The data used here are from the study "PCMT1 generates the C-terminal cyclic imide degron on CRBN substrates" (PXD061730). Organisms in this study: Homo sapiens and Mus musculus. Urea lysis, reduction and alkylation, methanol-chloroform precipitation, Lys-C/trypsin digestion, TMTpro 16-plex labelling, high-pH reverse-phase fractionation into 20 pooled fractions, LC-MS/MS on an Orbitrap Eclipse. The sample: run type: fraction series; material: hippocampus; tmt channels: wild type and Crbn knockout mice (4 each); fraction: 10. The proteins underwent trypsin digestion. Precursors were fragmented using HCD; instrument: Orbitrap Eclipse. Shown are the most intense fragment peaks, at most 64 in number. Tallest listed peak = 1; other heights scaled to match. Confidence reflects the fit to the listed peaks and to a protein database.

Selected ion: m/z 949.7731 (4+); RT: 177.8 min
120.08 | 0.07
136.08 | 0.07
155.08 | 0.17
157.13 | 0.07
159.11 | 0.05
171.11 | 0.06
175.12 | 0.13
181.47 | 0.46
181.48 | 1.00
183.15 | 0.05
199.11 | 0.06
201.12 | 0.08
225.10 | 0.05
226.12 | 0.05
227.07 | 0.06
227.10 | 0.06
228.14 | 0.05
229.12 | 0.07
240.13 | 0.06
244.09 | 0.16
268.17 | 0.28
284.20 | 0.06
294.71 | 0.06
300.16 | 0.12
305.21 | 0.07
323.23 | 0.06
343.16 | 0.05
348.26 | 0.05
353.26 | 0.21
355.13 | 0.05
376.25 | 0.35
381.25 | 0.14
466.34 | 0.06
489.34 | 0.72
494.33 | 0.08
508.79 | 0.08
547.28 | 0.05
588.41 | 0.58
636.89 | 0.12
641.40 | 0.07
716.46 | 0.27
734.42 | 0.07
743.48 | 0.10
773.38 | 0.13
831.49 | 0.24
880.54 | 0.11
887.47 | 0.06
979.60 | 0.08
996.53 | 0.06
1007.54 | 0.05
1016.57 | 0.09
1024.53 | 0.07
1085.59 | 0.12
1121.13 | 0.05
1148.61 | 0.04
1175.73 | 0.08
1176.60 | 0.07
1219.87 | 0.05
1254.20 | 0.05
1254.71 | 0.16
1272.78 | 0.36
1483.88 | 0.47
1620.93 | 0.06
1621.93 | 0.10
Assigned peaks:
y1	175.12
y7	743.48
y8	880.54
y9	979.60
y11	1175.73
y12	1272.78
y12++	636.89
y14	1483.88
y15	1620.93
y18++	1007.54
y23++	1254.20
b1	376.25
b2	489.34
b3	588.41
b4	716.46
b5	831.49
b7	1016.57
b8	1176.60
a1	348.26
a8	1148.61
int(PG)	155.08
int(GL)	171.11
int(HS)	225.10
int(VQ)	228.14
int(QD)	244.09
int(LPG)	268.17
int(GLI)	284.20
int(VQD)	343.16
int(LPGL)	381.25
int(PGLIL)	494.33
int(PGLILF)	641.40
F immonium	120.08
tag ion	305.21
y15 iso1	1621.93
Ranked matches:
  [TMTpro]-AIVQDQGC[Carbamidomethyl]LPGLILFMDHPNPPVVHSALLALR, probability 99%
Elemental formula: C166[13C]7H280N44[15N]2O45S2 | Precursor mass error: -0.5 ppm | Matched intensity: 60% | Cleavages seen: 17 of 31 | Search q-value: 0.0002 | Order not shown by the fragments: Q6-G7, P10-L14, F15-D17, P19-N20, P22-V23, S26-L31